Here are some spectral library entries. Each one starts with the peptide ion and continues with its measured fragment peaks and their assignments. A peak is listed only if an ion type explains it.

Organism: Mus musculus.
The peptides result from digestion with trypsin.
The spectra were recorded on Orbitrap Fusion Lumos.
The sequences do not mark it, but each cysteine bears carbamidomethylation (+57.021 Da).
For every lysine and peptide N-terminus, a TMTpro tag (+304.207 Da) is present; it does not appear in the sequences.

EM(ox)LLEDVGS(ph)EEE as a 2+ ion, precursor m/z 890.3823
[148.060,103] y1
[245.076,85] internal ED
[259.092,498] y2-H2O
[305.214,124] intact tag
[358.160,85] internal LED
[434.256,406] b1
[475.166,83] y4-H3PO4
[517.293,155] b2-CH4SO
[532.188,265] y5-H3PO4
[581.291,480] b2
[630.377,303] b3-CH4SO
[666.380,154] a3
[694.375,1000] b3
[743.460,306] b4-CH4SO
[779.465,107] a4
[807.458,476] b4
[872.502,265] b5-CH4SO
[936.500,255] b5
[987.529,963] b6-CH4SO
[1051.527,969] b6
[1086.596,187] b7-CH4SO
[1122.603,89] a7
[1150.594,153] b7
Certainty: 0.99

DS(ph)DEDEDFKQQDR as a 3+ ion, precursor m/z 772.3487
[175.119,624] y1
[305.214,210] intact tag
[420.241,1000] b1
[489.262,140] b2-H3PO4
[546.262,152] y4
[604.289,261] b3-H3PO4
[848.357,218] b5-H3PO4
[899.412,217] y12-H3PO4^2
[1092.425,279] b7-H3PO4
[1125.631,750] y6
[1369.700,523] y8
[1484.727,191] y9
Certainty: 0.99

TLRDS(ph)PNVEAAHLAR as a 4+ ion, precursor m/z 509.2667
[110.071,745] imm H
[175.119,454] y1
[209.103,153] internal AH
[212.103,152] internal PN
[223.155,142] internal HL-CO
[246.156,288] y2
[248.653,420] y4^2
[251.151,225] internal HL
[280.140,178] internal AAH
[322.187,118] internal AHL
[359.240,754] y3
[406.262,159] b1
[496.299,584] y4
[567.336,496] y5
[638.373,702] y6
[675.447,113] b3
[749.404,167] y7-H2O
[767.415,479] y7
[790.474,333] b4
[859.495,1000] b5-H3PO4
[866.483,115] y8
[980.526,111] y9
[1070.591,591] b7-H3PO4
[1140.573,130] a7
[1168.568,526] b7
[1169.659,149] b8-H3PO4
[1239.641,222] a8
[1267.636,130] b8
[1298.702,354] b9-H3PO4
[1369.738,146] b10-H3PO4
[1396.680,185] b9
Certainty: 0.99